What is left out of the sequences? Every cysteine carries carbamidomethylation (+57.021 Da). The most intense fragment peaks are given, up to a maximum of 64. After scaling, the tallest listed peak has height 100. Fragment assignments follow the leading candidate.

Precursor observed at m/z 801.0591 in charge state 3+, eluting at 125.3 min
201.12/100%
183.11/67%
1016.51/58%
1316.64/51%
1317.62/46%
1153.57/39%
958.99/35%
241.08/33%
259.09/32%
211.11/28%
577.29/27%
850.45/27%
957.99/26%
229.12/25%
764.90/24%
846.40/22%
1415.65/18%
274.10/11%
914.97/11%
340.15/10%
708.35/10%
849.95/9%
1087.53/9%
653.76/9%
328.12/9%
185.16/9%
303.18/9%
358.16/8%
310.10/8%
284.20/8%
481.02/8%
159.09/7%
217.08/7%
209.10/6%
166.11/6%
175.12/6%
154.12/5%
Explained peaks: y(1) (175.12), y(2) (303.18), y(7) (846.40), y(9) (1016.51), y(10) (1153.57), y(10)++ (577.29), y(11) (1316.64), y(12)++ (708.35), y(13)++ (764.90), y(15)++ (849.95), y(17)++ (957.99), b(2) (229.12), b(3) (358.16), b(2)-H2O (211.11), b(3)-H2O (340.15), a(2) (201.12), int EE-H2O (241.08), int EE (259.09), int SEG (274.10), int GLL (284.20)
Assignment: EVEESEGLLVYHGLTAQNEQR
How sure: high, 99%
Modified residues: none; Elemental formula: C102H161N29O38; Protein: RNA polymerase-associated protein RapA (rapA, Q9HYT6); Precursor neutral mass: 2400.155 Da

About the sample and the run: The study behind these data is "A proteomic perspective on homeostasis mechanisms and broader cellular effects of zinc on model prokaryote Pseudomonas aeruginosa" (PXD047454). The specimen is from Pseudomonas aeruginosa PAO1. The digesting enzyme was trypsin. The instrument was Q Exactive.